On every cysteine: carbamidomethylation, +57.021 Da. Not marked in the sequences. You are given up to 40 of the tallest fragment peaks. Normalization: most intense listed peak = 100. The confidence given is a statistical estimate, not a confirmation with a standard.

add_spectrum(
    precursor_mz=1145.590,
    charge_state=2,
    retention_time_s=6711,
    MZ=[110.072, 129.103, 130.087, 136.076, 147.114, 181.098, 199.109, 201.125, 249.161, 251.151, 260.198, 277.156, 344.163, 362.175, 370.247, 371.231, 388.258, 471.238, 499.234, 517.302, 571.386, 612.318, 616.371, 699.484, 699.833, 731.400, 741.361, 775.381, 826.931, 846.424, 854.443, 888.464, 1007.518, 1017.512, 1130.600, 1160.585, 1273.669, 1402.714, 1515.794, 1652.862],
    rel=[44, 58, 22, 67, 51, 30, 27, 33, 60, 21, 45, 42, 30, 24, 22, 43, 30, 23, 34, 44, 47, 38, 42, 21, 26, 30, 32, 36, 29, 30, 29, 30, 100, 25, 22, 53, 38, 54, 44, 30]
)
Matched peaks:
147.114	y1+ +K
260.198	y2+ +L
388.258	y3+ +Q
517.302	y4+ +E
616.371	y5+ +V
731.400	y6+ +D
846.424	y7+ +D
1160.585	y10+ +SQV
1273.669	y11+ +L
1402.714	y12+ +E
1515.794	y13+ +L
1652.862	y14+ +H
826.931	y14++
1007.518	y17++ +PTY
277.156	b2+ +LY
775.381	b6+
888.464	b7+ +L
1017.512	b8+ +E
1130.600	b9+ +L
129.103	y1-H2O+
130.087	y1-NH3+
370.247	y3-H2O+
371.231	y3-NH3+
249.161	a2+
181.098	internal PT-H2O
199.109	internal PT
201.125	internal LS
251.151	internal HL
344.163	internal YPT-H2O
362.175	internal YPT
499.234	internal PTYH
612.318	internal PTYHL
741.361	internal PTYHLE
110.072	imm H
136.076	imm Y
Proposed peptide: LYPTYHLELSQVDDVEQLK
Estimated confidence: 99%
Elemental formula: C104H160N24O34 | Calculated mass: 2289.1529 Da | Bonds covered: 13 of 18 | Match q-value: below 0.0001 | Measured neutral mass: 2289.165 Da

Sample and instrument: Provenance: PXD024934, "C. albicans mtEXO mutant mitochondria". This one is from Candida albicans. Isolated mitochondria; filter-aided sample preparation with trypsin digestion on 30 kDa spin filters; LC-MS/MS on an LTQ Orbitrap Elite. Conditions of this sample: material: isolated mitochondria; extract: FASP trypsin digest. Proteins were digested with trypsin. Recorded with HCD fragmentation (instrument: LTQ Orbitrap Elite).